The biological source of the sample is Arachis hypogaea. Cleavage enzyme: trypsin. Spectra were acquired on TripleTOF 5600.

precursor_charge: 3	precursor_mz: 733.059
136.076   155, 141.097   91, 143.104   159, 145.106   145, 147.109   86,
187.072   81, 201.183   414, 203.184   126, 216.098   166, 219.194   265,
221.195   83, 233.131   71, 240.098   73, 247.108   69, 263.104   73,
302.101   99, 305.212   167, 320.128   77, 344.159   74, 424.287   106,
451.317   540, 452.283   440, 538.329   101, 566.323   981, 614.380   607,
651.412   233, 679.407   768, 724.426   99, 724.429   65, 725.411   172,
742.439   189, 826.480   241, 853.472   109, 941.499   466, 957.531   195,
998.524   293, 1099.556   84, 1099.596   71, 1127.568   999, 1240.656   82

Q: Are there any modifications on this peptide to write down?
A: Yes: an iTRAQ 8-plex tag on the N-terminus and an iTRAQ 8-plex tag on K13.

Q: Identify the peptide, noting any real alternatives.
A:
1. [+304.2054]-FNLFDGEISQQYK[+304.2054]: 99%

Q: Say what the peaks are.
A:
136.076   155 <imm. Y>, 141.097   91 <?>, 143.104   159 <?>, 145.106   145 <?>, 147.109   86 <?>,
187.072   81 <internal-GE>, 201.183   414 <?>, 203.184   126 <?>, 216.098   166 <internal-SQ>, 219.194   265 <?>,
221.195   83 <?>, 233.131   71 <?>, 240.098   73 <?>, 247.108   69 <?>, 263.104   73 <internal-FD>,
302.101   99 <?>, 305.212   167 <cleaved tag>, 320.128   77 <?>, 344.159   74 <?>, 424.287   106 <a1>,
451.317   540 <y1>, 452.283   440 <b1>, 538.329   101 <a2>, 566.323   981 <b2>, 614.380   607 <y2>,
651.412   233 <a3>, 679.407   768 <b3>, 724.426   99 <?>, 724.429   65 <y3-H2O>, 725.411   172 <y3-NH3>,
742.439   189 <y3>, 826.480   241 <b4>, 853.472   109 <y4-NH3>, 941.499   466 <b5>, 957.531   195 <y5>,
998.524   293 <b6>, 1099.556   84 <?>, 1099.596   71 <?>, 1127.568   999 <b7>, 1240.656   82 <b8>

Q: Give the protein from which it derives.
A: Bet v I/Major latex protein domain-containing protein (Ahy_A08g040491, A0A445BZF3), residues 86 to 98 (not unique: other genes encoding it, 1).

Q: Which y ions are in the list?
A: y1, y2, y3 and y5.